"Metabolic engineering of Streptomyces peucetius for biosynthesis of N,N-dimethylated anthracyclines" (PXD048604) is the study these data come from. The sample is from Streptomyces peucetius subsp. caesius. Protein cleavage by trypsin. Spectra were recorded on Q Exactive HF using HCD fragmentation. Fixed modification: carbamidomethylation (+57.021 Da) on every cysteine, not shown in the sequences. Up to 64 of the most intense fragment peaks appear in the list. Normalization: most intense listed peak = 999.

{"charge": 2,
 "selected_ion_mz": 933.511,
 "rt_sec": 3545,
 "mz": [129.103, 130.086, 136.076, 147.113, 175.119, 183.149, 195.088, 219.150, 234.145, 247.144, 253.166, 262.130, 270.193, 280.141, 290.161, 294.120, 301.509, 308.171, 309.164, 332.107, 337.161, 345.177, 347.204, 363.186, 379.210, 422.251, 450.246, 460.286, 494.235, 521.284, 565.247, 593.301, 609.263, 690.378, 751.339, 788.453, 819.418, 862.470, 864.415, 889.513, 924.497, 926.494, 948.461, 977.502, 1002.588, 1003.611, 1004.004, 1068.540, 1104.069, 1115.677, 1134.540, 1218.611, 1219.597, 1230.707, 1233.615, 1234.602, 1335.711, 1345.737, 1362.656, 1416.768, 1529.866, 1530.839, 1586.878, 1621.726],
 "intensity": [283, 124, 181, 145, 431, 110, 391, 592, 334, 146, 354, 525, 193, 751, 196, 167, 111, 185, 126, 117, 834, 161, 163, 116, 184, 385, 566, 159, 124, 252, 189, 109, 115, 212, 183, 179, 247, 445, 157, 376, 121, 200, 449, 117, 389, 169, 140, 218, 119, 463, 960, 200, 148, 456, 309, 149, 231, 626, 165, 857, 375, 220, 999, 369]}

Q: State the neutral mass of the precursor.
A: 1865.007 Da, from (m/z − 1.00728) × 2.

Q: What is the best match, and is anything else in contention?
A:
- AAHGLADDLLTNTLLTAR, 99%

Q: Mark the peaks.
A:
y1 175.119
int(HG) 195.088
b3-H2O 262.130
b3 280.141
int(HGL) 308.171
b4 337.161
y3 347.204
int(AHGL) 379.210
a5 422.251
b5 450.246
y4 460.286
b6 521.284
b8 751.339
y7 788.453
y16++ 862.470
b9 864.415
y8 889.513
p-H2O++ 924.497
b10 977.502
y9 1002.588
y10 1115.677
y11 1230.707
y12 1345.737
y13 1416.768
y14 1529.866
y15 1586.878
Apparently also in the isolation window: FVGSDEVWEEATETLR (2+, m/z 934.44): b2 247.144, y6 690.378, y7 819.418, y8 948.461, y9 1134.540, y10 1233.615, y11 1362.656, y14 1621.726